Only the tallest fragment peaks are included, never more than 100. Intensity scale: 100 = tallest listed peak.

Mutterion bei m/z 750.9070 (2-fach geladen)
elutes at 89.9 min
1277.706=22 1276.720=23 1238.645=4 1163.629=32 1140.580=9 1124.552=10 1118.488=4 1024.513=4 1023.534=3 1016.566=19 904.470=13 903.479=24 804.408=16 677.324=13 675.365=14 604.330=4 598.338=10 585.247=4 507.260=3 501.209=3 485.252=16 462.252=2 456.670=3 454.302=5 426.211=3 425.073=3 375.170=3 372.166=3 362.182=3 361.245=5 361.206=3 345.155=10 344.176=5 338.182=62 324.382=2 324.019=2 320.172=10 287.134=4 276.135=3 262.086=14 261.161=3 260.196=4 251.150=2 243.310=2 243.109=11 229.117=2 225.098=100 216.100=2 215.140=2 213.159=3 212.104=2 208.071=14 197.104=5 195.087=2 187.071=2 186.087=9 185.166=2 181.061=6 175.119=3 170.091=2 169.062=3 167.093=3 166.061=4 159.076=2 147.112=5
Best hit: SHLFLVEANETLK
Confidence: 99%
Chemical formula: C68H109N17O21
Calculated monoisotopic mass: 1499.7984 Da
Intensity explained: 64%
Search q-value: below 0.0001
Source protein: Adventurous gliding motility protein U (B9G79_11430, A0A1Z3N9J3)
Protein positions: 336-348
Organism: Bdellovibrio bacteriovorus
Observed mass: 1499.799 Da
Ion assignments:
- y1, 147.11
- internal-LV-CO, 185.17
- internal-AN, 186.09
- a2, 197.10
- internal-LV, 213.16
- internal-TL, 215.14
- b2, 225.10
- internal-VE, 229.12
- internal-HL, 251.15
- y2, 260.20
- internal-LF, 261.16
- b3-H2O, 320.17
- b3, 338.18
- y3, 361.25
- b4, 485.25
- b5, 598.34
- y5, 604.33
- y6, 675.37
- y7, 804.41
- y8, 903.48
- y9, 1016.57
- b10, 1140.58
- y10, 1163.63
- y11, 1276.72

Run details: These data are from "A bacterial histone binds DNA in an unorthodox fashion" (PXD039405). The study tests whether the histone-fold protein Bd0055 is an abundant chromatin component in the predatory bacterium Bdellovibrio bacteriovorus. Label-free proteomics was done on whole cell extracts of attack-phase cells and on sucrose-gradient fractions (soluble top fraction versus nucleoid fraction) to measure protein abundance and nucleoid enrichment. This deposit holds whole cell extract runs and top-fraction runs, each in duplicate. Recorded for this sample: organism: Bdellovibrio bacteriovorus; material: cells; extract: whole cell extract; method: Q Exactive, HCD, 120 min gradient. Proteins were proteolysed with trypsin. Method used for fragmentation: HCD.